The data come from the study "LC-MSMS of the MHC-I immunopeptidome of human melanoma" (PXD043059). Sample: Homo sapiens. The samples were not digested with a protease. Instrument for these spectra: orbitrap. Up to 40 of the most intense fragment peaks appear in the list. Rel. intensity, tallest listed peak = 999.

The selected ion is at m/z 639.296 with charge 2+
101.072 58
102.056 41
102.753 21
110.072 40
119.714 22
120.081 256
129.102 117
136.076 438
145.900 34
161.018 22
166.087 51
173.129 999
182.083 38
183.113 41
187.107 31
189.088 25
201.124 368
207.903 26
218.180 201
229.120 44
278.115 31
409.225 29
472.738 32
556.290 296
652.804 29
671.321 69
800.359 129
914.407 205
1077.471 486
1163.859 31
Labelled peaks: 166.087 = y1 +F; 409.225 = y3 +RS; 556.290 = y4 +F; 671.321 = y5 +D; 800.359 = y6 +E; 914.407 = y7 +N; 1077.471 = y8 +Y; 201.124 = b2 +TV; 183.113 = b2-H2O; 173.129 = a2; 278.115 = internal YN; 102.056 = Imm-E; 120.081 = Imm-F; 136.076 = Imm-Y
Ranked matches:
  TVYNEDFRSF, probability 99%
Modified residues: none
Elemental formula: C58H80N14O19
Monoisotopic mass: 1276.5724 Da
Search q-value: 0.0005
Protein: OTU domain-containing protein 7B (OTUD7B, Q6GQQ9)
Taxon: Homo sapiens
Residues whose order the peaks leave open: T1-V2, R8-S9